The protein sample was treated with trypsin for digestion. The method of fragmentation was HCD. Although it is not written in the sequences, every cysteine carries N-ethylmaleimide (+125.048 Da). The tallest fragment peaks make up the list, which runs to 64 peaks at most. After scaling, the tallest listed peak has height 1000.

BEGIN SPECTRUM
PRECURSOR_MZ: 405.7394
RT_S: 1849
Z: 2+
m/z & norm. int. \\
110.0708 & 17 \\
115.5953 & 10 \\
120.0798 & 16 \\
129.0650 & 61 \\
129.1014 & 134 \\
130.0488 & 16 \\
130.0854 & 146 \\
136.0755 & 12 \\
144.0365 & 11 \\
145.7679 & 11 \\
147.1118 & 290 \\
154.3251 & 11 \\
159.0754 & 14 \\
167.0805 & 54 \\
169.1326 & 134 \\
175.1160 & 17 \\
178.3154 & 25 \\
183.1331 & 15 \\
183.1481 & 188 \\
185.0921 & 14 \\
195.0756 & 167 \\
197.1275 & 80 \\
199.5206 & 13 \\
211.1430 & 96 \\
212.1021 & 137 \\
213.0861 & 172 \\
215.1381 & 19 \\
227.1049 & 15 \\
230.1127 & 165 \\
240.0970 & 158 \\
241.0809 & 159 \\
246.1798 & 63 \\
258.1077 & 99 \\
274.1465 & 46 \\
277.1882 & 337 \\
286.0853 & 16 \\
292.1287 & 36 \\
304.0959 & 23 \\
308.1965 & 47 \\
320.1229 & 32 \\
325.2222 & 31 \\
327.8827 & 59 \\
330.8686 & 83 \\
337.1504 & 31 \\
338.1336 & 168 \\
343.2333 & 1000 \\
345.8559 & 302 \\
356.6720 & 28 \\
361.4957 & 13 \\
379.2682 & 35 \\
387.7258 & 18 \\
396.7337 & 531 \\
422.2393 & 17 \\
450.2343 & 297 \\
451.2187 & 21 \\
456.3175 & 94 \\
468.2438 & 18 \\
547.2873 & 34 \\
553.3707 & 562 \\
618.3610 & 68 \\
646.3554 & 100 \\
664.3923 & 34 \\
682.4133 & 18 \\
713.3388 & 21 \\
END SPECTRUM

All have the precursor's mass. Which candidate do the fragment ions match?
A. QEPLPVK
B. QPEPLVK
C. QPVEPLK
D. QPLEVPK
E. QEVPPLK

A, peptide QEPLPVK. In terms of matched b and y ions, the counts are 9 for A, 4 for B, 2 for C, 4 for D and 5 for E.

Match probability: 0.99
Interpreted peaks: 129.10 = y1-H2O; 130.09 = y1-NH3; 147.11 = y1; 169.13 = internal PV-CO; 183.15 = internal PL-CO; 197.13 = internal PV; 211.14 = internal PL; 230.11 = a2; 240.10 = b2-H2O; 241.08 = b2-NH3; 246.18 = y2; 258.11 = b2; 277.19 = y5(2+); 308.20 = internal PLP; 325.22 = y3-H2O; 337.15 = b3-H2O; 338.13 = b3-NH3; 343.23 = y3; 396.73 = prec-H2O(2+); 450.23 = b4-H2O; 451.22 = b4-NH3; 456.32 = y4; 468.24 = b4; 547.29 = b5-H2O; 553.37 = y5; 646.36 = b6-H2O; 682.41 = y6